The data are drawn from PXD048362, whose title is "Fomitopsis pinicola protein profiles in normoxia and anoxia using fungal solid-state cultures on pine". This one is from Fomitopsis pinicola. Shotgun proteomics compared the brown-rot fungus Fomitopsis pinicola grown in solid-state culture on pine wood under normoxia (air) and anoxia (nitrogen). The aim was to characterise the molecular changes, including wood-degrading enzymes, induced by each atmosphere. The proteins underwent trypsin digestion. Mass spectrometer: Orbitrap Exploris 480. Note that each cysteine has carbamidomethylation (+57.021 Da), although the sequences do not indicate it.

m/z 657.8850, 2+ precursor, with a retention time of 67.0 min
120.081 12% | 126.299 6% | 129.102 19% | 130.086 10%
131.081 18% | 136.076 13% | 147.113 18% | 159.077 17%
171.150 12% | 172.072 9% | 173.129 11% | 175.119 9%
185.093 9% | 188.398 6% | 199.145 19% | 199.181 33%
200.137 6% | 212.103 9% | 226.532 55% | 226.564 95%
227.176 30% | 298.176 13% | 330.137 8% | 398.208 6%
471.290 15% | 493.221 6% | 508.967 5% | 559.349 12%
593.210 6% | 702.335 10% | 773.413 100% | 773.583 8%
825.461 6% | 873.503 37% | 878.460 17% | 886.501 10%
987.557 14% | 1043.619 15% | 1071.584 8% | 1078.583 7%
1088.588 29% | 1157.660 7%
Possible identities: {"LLTTLPSLEATR": "90%"}
Modified residues: none
Precursor mass error: -0.0 ppm
Explained intensity: 32%
Bond coverage: 5 of 11
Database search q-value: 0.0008
Precursor neutral mass: 1313.755 Da
Residues the ladder does not order: P6-T11
What each peak is:
175.119: y1
199.181: a2
227.176: b2
298.176: internal-LPS
773.413: y7
886.501: y8
987.557: y9
1071.584: y10-NH3
1088.588: y10